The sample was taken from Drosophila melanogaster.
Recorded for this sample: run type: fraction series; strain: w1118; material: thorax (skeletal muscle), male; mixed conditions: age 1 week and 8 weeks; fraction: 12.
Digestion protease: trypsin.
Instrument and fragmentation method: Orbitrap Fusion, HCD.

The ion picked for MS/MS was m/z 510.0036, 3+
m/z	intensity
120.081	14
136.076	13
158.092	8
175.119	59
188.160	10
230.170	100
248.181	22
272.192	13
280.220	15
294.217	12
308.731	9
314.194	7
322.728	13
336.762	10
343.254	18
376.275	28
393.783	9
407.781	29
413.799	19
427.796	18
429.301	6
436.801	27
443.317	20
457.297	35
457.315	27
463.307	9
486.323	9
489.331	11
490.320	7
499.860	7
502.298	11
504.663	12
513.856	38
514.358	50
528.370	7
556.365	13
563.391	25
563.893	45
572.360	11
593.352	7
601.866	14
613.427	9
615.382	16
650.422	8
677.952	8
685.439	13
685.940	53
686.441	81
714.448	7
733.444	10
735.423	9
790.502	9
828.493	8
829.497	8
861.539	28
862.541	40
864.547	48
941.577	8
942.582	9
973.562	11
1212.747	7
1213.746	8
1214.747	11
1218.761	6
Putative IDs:
  [TMT6plex]-K[TMT6plex]LNVLVVER (confidence 99%)
Modified residues: a TMT 6/10/11-plex tag on the N-terminus and a TMT 6/10/11-plex tag on K1
Calculated mass: 1526.9914 Da
Share of listed intensity explained: 30%
Order taken from the database: V7-E8
Annotation:
tag ion	230.17
y1	175.12
b5^2	513.86
b3^2	407.78
b4^2	457.32
b6^2	563.39
y5	615.38
b1^2	294.22
y4	502.30
y8 13C	942.58
y7 13C	829.50
y7	828.49
y1-NH3	158.09
y8	941.58
y6	714.45